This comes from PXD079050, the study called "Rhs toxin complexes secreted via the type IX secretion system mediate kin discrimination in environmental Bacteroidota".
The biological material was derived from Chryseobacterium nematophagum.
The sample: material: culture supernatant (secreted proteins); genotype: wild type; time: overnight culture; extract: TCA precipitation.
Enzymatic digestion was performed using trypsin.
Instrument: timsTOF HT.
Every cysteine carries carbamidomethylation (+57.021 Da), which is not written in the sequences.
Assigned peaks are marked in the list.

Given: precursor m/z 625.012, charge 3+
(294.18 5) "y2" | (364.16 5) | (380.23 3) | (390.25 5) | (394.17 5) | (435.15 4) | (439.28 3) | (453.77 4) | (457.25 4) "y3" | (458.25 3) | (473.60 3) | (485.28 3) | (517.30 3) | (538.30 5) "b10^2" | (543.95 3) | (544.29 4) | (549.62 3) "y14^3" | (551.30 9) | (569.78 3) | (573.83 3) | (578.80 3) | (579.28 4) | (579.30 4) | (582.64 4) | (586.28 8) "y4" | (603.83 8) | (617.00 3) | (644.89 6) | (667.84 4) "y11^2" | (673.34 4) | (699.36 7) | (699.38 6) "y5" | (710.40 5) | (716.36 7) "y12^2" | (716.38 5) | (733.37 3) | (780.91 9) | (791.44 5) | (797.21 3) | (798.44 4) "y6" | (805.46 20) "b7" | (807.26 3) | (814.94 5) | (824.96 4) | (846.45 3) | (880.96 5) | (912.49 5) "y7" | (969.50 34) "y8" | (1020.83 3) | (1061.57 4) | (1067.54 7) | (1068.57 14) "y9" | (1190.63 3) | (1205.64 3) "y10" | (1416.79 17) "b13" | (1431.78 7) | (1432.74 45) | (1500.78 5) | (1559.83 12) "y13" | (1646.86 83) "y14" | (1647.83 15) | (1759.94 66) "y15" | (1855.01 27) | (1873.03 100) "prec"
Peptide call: ILSKPEHVGNVLEYFK, confident, 99%
Mods: none
Monoisotopic mass: 1872.0145 Da
Intensity explained: 60%
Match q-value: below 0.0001
Measured neutral mass: 1872.014 Da